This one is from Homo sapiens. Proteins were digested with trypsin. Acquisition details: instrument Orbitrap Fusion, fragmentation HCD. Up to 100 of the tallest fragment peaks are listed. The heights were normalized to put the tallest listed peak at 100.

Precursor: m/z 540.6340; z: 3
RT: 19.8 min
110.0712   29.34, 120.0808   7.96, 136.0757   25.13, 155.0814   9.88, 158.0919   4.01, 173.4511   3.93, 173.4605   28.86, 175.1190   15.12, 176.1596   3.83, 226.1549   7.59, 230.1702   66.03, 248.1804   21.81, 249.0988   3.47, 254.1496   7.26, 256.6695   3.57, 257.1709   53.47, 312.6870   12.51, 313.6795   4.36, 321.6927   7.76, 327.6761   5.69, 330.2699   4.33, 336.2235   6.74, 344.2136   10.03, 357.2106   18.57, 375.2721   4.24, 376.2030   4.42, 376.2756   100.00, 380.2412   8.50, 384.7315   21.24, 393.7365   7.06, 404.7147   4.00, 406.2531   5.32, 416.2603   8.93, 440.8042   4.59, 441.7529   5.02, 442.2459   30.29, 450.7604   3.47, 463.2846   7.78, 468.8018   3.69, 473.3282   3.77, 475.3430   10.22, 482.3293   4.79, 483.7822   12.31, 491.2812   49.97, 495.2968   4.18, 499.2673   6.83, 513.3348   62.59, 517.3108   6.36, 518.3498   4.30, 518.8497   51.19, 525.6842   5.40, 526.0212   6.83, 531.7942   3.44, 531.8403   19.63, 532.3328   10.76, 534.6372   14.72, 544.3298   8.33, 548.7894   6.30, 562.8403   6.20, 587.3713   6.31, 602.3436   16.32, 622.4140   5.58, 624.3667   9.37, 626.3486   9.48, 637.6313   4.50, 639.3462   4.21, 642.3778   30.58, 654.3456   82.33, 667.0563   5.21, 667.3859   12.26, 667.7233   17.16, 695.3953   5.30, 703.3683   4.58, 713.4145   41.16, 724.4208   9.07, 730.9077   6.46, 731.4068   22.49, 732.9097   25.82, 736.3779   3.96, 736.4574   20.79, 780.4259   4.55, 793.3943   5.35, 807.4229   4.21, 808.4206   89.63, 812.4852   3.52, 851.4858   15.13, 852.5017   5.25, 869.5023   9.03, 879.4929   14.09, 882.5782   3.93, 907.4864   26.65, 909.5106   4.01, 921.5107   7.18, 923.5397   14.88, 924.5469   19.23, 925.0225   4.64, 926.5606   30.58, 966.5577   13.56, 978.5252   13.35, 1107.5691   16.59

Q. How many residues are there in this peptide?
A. 10 residues long.

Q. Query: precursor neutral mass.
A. The neutral mass is 1618.880 Da, from (m/z − 1.00728) × 3.

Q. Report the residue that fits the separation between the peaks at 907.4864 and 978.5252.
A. The match is alanine (A): gap 71.0388, residue mass 71.0371.

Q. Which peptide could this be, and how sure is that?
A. (tmt)-NFYPGVAEHK(tmt) - 90%

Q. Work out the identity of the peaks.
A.
- 376.2756: y1
- 513.3348: y2
- 257.1709: y2++
- 642.3778: y3
- 321.6927: y3++
- 713.4145: y4
- 357.2106: y4++
- 812.4852: y5
- 869.5023: y6
- 966.5577: y7
- 483.7822: y7++
- 344.2136: b1
- 491.2812: b2
- 654.3456: b3
- 808.4206: b5
- 907.4864: b6
- 978.5252: b7
- 1107.5691: b8
- 624.3667: y3-H2O
- 312.6870: y3-H2O++
- 851.4858: y6-H2O
- 463.2846: a2
- 626.3486: a3
- 780.4259: a5
- 879.4929: a6
- 534.6372: prec-H2O+++
- 155.0814: int PG
- 254.1496: int PGV
- 110.0712: H immonium
- 120.0808: F immonium
- 136.0757: Y immonium
- 230.1702: tag ion